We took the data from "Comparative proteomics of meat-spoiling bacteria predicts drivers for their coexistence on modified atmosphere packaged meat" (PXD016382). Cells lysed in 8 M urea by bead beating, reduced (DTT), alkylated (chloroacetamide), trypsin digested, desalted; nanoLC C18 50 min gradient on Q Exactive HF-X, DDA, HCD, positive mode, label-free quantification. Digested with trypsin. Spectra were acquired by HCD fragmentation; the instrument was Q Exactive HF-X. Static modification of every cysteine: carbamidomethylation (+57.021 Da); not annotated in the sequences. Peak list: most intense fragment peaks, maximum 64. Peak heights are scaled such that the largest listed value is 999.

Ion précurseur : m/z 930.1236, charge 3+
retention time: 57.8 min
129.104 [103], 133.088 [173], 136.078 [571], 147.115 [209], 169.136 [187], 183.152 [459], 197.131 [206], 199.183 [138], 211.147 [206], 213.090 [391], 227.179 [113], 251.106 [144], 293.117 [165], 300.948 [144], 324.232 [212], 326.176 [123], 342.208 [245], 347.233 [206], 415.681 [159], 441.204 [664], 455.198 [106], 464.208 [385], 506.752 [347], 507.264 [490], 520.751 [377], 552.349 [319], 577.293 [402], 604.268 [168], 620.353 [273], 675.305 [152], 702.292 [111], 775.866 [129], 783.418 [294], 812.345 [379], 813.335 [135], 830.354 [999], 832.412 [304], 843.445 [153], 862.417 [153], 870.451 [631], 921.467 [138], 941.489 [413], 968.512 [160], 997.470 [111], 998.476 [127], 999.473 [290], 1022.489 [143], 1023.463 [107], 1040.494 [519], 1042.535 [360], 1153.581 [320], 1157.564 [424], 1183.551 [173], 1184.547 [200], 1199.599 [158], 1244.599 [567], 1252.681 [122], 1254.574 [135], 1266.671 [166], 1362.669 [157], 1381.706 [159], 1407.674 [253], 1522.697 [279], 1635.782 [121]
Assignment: EGYHNTQPILLDYSDTASYLCSLK
Confidence: 0.99
Mods: only the fixed ones
Calculated mass: 2787.3062 Da
Precursor error: +15.3 ppm
Intensity explained: 67%
Backbone bonds with an ion: 17 of 23
Observed mass: 2787.349 Da
Assignments: 129.10 -> y1-H2O, 136.08 -> imm Y, 147.12 -> y1, 183.15 -> internal PI-CO, 199.18 -> internal IL-CO, 211.15 -> internal PI, 227.18 -> internal IL, 251.11 -> internal YS, 324.23 -> internal PIL, 342.21 -> internal LLD, 347.23 -> y3, 415.68 -> b7++, 455.20 -> b8-H2O++, 464.21 -> b8++, 507.26 -> y4, 520.75 -> b9++, 552.35 -> internal PILLD, 577.29 -> b10++, 620.35 -> y5, 702.29 -> b6, 783.42 -> y6, 812.35 -> b7-H2O, 830.35 -> b7, 870.45 -> y7, 941.49 -> y8, 1022.49 -> b9-H2O, 1023.46 -> b9-NH3, 1040.49 -> b9, 1042.54 -> y9, 1153.58 -> b10, 1157.56 -> y10, 1244.60 -> y11, 1266.67 -> b11, 1407.67 -> y12, 1522.70 -> y13, 1635.78 -> y14